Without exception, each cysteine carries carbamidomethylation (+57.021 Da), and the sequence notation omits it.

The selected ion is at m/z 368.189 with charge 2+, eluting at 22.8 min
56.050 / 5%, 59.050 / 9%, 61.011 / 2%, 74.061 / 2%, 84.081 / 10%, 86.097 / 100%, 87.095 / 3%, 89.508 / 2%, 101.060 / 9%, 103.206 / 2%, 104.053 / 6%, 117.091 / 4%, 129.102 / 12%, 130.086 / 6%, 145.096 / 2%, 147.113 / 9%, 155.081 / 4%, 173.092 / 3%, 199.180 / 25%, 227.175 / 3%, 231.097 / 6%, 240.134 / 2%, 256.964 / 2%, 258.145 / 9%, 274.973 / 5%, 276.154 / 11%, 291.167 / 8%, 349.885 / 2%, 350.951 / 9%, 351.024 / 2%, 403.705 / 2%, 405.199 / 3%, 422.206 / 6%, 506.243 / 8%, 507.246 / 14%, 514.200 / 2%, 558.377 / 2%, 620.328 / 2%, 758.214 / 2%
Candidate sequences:
#1 EAIMSGK [85%]
Chemical formula: C30H54N8O11S
Monoisotopic mass: 734.3633 Da
Explained intensity: 50%
Backbone bonds with an ion: 3 of 6
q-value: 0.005
Source protein: Aspartate ammonia-lyase (BATR1942_10070, A0ABM5LYH3)
Residues: 430-436
Precursor neutral mass: 734.363 Da
Order taken from the database: E1-I3, S5-G6
Peak assignments:
86.097,Imm-L/I
129.102,y1-H2O
84.081,Imm-K-NH3
147.113,y1
291.167,y3
104.053,Imm-M
422.206,y4
130.086,y1-NH3
173.092,a2

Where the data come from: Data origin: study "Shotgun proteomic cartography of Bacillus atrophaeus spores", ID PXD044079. Taxon: Bacillus atrophaeus ATCC 9372. Experimental condition: strain: ATCC 9372; material: spores; extract: SDS-PAGE single band, trypsin digest. The proteins were cleaved with trypsin. Instrument = Q Exactive HF.